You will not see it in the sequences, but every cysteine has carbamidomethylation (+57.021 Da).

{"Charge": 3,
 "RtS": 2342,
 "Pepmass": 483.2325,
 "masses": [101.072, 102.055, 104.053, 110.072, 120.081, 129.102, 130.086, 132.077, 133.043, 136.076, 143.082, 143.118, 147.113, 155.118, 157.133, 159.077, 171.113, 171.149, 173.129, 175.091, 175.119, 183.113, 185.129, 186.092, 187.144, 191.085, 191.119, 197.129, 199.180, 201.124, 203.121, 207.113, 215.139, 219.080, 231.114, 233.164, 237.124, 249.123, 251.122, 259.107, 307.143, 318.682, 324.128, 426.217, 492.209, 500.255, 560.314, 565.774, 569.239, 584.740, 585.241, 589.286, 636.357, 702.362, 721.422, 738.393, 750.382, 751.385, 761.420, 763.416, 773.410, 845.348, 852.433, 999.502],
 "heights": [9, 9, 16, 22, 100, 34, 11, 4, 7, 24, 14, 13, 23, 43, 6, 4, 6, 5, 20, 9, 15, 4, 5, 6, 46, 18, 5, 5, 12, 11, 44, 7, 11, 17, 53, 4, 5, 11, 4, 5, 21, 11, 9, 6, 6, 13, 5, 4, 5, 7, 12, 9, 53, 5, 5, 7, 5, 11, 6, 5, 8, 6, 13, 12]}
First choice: VMSMFTDPNHLR
Posterior probability: 99%
PTMs: none
Calculated monoisotopic mass: 1446.6748 Da
Mass error: +0.6 ppm
Share of listed intensity explained: 45%
Cleavages seen: 7 of 11
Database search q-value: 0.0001
Precursor neutral mass: 1446.676 Da
Residues whose order the peaks leave open: V1-M2, P8-L11
Matched peaks: Imm-F at 120.08, y5 at 636.36, b2 at 231.11, a2 at 203.12, Imm-H at 110.07, internal-MS-CO at 191.09, internal-MS at 219.08, Imm-M at 104.05, y1 at 175.12, y7 at 852.43, y8^2 at 500.26, y8 at 999.50, y5^2 at 318.68, internal-FT at 249.12, y6 at 751.39, y9^2 at 565.77

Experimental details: Enzyme: trypsin.